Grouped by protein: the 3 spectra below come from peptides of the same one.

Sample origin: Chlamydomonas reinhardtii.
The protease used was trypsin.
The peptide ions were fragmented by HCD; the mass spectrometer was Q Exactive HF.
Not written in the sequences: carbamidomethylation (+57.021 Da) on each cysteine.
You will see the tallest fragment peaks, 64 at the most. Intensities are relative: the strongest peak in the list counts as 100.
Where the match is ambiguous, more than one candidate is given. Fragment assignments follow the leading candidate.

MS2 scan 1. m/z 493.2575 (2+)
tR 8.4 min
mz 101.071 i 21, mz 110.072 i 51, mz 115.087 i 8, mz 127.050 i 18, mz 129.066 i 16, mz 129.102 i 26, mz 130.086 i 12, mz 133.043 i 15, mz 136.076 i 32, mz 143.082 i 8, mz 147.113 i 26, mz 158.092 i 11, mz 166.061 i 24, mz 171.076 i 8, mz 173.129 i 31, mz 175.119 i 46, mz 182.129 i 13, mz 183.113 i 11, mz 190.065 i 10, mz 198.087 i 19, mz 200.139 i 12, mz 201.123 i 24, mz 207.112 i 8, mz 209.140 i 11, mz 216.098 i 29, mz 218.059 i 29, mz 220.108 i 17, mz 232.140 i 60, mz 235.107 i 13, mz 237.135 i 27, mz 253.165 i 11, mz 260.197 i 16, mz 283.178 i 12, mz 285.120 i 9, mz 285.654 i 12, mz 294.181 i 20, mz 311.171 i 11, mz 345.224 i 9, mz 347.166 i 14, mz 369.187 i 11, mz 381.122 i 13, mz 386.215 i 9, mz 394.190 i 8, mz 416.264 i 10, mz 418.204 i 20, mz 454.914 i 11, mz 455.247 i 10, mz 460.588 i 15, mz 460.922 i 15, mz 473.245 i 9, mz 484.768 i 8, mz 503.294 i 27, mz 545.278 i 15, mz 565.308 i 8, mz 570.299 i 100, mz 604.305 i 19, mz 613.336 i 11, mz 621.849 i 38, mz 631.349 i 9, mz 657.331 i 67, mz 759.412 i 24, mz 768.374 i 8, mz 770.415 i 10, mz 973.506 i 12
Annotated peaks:
175.119 y(1)
386.215 y(3)
473.245 y(4)
570.299 y(5)
285.654 y(5)^2+
657.331 y(6)
770.415 y(7)
129.066 b(2)
216.098 b(3)
158.092 y(1)-NH3
369.187 y(3)-NH3
198.087 b(3)-H2O
311.171 b(4)-H2O
101.071 a(2)
Candidate sequences:
#1 GASLSPSPNR: 0.99
Another precursor seems to contribute: VHLRPSSAQSAAVR [z=3] - b(2) 237.135, y(3) 345.224, y(4) 416.264, y(5) 503.294, y(6) 631.349, y(10) 973.506

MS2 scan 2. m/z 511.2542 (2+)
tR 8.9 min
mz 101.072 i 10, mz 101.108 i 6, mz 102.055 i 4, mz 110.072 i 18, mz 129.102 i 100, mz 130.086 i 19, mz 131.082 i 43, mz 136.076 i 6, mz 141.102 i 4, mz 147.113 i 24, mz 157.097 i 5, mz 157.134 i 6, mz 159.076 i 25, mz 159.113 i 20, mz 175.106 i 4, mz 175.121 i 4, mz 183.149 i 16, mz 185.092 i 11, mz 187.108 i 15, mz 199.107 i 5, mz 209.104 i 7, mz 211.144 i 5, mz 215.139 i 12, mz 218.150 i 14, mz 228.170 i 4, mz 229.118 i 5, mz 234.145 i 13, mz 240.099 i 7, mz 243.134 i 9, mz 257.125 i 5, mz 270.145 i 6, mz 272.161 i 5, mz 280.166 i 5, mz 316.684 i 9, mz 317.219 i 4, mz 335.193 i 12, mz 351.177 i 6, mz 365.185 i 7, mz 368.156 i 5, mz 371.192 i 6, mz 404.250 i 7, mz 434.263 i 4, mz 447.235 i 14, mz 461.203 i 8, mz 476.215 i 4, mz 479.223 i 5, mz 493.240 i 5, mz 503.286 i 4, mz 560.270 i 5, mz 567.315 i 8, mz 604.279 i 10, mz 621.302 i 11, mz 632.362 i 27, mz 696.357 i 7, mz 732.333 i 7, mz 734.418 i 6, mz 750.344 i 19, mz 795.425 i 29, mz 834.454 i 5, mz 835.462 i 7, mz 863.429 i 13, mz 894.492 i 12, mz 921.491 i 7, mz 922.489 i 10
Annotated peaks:
147.113 y(1)
234.145 y(2)
365.185 y(3)
493.240 y(4)
621.302 y(5)
750.344 y(6)
863.429 y(7)
159.076 b(2)
272.161 b(3)
129.102 y(1)-H2O
130.086 y(1)-NH3
476.215 y(4)-NH3
604.279 y(5)-NH3
732.333 y(6)-H2O
131.082 a(2)
371.192 LEQ internal
101.072 imm Q
101.108 imm K
102.055 imm E
Candidate sequences:
#1 SALEQQMSK: 0.99
Another precursor seems to contribute: KVVEYSVAK [z=2] - y(2) 218.150, b(2) 228.170, y(3) 317.219, y(4) 404.250, y(5) 567.315, y(6) 696.357, y(7) 795.425, y(8) 894.492

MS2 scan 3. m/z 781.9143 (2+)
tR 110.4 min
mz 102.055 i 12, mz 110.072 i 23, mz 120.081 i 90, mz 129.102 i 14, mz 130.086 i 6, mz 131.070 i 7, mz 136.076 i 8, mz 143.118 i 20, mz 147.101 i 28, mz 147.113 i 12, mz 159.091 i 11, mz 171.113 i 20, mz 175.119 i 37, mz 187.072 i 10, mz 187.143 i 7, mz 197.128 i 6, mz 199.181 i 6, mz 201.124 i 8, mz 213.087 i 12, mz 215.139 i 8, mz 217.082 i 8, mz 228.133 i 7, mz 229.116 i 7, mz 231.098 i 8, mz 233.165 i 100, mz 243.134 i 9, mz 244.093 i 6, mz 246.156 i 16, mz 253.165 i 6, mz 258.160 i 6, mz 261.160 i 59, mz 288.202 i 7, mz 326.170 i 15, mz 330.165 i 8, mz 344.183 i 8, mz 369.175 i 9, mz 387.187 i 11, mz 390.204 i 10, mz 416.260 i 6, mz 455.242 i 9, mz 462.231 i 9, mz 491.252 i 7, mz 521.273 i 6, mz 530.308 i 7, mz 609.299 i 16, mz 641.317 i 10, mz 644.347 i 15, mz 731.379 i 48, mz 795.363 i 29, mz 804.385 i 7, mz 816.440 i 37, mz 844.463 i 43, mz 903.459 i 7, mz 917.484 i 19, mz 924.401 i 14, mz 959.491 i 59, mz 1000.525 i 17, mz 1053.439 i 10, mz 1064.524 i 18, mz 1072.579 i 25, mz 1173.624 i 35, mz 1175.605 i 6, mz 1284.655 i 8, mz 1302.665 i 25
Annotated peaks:
175.119 y(1)
288.202 y(2)
416.260 y(3)
530.308 y(4)
644.347 y(5)
731.379 y(6)
844.463 y(7)
959.491 y(8)
1072.579 y(9)
1173.624 y(10)
1302.665 y(11)
261.160 b(2)
390.204 b(3)
491.252 b(4)
1284.655 y(11)-H2O
233.165 a(2)
187.143 TL-CO internal
197.128 TL-H2O internal
201.124 LS internal
213.087 ET-H2O internal
215.139 TL internal
229.116 LD internal
231.098 ET internal
243.134 LE internal
326.170 LET-H2O internal
330.165 TLD internal
344.183 LET internal
102.055 imm E
120.081 imm F
Candidate sequences:
#1 FLETLDLSNNQLR: 0.99
Another precursor seems to contribute: AFVHWYVGEGM[+15.9949]EEGEFSEAR [z=3] - y(2) 246.156, b(4) 455.242, y(4) 462.231, y(5) 609.299, b(5) 641.317, y(7) 795.363, b(6) 804.385, y(8) 924.401

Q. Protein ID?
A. Flagellar associated protein (CHLRE_06g268650v5, A0A2K3DN67).

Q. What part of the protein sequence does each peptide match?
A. FLETLDLSNNQLR (91-103), SALEQQMSK (195-203), GASLSPSPNR (310-319).

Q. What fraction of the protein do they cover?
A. Out of 401 residues, 32; that is 8%.